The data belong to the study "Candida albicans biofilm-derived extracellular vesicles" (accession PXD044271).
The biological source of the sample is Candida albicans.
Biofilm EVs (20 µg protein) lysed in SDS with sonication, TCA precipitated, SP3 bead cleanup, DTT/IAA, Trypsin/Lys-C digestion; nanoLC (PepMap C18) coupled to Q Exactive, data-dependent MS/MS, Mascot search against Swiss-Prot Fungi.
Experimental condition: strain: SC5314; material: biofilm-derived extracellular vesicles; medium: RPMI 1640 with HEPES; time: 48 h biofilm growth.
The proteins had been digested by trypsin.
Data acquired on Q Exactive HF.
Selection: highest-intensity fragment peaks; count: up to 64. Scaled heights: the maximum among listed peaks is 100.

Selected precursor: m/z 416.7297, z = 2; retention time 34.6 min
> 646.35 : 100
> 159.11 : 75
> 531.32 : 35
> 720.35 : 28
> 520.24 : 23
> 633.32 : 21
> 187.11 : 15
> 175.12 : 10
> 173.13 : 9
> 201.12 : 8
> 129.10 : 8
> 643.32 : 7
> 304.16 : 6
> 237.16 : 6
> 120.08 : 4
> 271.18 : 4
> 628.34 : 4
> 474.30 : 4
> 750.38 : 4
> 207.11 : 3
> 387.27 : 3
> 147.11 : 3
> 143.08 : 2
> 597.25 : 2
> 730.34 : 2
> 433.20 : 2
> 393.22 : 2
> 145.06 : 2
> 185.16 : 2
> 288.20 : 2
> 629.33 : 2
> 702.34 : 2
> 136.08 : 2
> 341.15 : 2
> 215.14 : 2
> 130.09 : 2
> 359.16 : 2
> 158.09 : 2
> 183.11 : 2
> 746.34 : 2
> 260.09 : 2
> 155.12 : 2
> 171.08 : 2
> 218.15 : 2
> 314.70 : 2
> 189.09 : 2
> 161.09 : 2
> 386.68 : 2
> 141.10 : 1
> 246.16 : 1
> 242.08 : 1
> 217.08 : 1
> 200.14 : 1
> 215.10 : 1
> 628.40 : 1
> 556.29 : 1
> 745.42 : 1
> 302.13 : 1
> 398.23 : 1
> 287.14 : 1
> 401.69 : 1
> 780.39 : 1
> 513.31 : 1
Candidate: SVDGSVIR (confidence 0.99)
Calculated mass: 831.4450 Da
Precursor mass error: -0.2 ppm
Matched intensity: 60%
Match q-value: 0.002
Protein: Crh-like protein CRH11 (CRH11, Q5AFA2)
Location: 175-182
Protein's organism: Candida albicans
Peptide ends: one end was not made by the enzyme
What each peak is: 145.06 int(GS) | 158.09 y1-NH3 | 159.11 a2 | 175.12 y1 | 187.11 b2 | 215.10 int(VD) | 242.08 int(DGS-H2O) | 260.09 int(DGS) | 271.18 y2-NH3 | 288.20 y2 | 302.13 b3 | 341.15 b4-H2O | 359.16 b4 | 387.27 y3 | 474.30 y4 | 513.31 y5-H2O | 531.32 y5 | 628.34 y6-H2O | 646.35 y6 | 745.42 y7